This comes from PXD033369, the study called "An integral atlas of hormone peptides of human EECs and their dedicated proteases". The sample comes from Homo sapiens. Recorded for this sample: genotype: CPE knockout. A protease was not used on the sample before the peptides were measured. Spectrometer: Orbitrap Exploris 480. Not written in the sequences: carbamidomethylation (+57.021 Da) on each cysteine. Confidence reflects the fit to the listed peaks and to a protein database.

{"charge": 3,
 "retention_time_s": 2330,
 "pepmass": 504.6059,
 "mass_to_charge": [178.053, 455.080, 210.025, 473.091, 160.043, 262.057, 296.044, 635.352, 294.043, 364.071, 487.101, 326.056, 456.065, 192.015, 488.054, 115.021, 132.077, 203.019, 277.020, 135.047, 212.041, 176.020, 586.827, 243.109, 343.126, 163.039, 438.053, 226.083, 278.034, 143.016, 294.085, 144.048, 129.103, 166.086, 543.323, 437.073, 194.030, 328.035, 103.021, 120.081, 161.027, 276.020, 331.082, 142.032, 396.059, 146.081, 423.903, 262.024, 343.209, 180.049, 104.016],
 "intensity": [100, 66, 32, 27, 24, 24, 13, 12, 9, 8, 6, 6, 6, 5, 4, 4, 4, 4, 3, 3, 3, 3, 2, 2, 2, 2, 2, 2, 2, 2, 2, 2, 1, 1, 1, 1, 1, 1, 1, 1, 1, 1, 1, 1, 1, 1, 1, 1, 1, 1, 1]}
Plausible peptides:
* NQPPQKEFSIPRA - very likely
Mods: none
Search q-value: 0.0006
Taxon: Homo sapiens
Neutral mass: 1510.796 Da
Interpreted peaks: {"F immonium": 120.081, "b2-17": 226.083, "b2": 243.109, "y3": 343.209, "y11^3+": 423.903, "y5": 543.323, "y10^2+": 586.827, "y11^2+": 635.352}